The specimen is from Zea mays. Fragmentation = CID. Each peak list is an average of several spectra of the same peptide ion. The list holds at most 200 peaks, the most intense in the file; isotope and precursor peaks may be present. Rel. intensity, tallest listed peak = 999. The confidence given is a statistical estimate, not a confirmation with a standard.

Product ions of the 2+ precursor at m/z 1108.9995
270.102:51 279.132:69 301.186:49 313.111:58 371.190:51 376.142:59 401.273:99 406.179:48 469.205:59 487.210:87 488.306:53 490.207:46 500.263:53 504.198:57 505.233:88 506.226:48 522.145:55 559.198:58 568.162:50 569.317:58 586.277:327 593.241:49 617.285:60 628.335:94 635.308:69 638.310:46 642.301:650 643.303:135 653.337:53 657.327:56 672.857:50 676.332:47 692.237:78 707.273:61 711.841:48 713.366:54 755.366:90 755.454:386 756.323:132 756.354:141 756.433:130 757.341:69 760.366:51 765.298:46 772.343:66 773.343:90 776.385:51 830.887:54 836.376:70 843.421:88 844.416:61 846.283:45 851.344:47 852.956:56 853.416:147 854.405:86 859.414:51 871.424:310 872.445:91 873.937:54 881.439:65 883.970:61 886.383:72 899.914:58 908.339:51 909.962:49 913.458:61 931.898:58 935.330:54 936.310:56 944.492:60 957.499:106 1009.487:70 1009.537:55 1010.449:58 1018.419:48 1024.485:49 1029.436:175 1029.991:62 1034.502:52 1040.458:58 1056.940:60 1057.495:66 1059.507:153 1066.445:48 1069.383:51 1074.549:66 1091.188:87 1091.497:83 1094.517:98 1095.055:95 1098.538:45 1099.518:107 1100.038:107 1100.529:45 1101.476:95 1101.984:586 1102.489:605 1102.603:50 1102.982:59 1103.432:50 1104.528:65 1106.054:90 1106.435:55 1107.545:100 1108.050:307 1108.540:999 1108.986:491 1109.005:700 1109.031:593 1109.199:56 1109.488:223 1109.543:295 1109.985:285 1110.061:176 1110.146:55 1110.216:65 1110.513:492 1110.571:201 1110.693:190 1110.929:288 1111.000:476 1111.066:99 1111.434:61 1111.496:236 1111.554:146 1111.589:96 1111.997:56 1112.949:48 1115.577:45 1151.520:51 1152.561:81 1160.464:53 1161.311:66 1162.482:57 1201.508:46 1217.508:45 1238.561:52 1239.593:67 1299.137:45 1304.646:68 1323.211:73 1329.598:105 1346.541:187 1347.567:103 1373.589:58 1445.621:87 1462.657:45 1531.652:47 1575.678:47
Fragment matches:
* 642.301 = y6
* 756.354 = y7 +N
* 1029.436 = y10 +SDA
* 1160.464 = y11 +M
* 1346.541 = y12 +W
* 1445.621 = y13 +V
* 487.210 = b5
* 586.277 = b6 +V
* 772.343 = b7 +W
* 871.424 = b8 +V
* 1057.495 = b9 +W
* 1575.678 = b14
* 506.226 = y10-H2O²⁺
* 313.111 = b3-H2O
* 469.205 = b5-H2O
* 853.416 = b8-H2O
* 854.405 = b8-NH3
* 1040.458 = b9-NH3
* 1373.589 = b12-NH3
* 843.421 = a8
* 1108.986 = prec²⁺
* 643.303 = y6 iso1
* 844.416 = a8 iso1
Candidate: DSQGVVWVWMSDANPPDEGK
How sure: 90%
Mods: none
Share of listed intensity explained: 20%
Backbone bonds with an ion: 8 of 19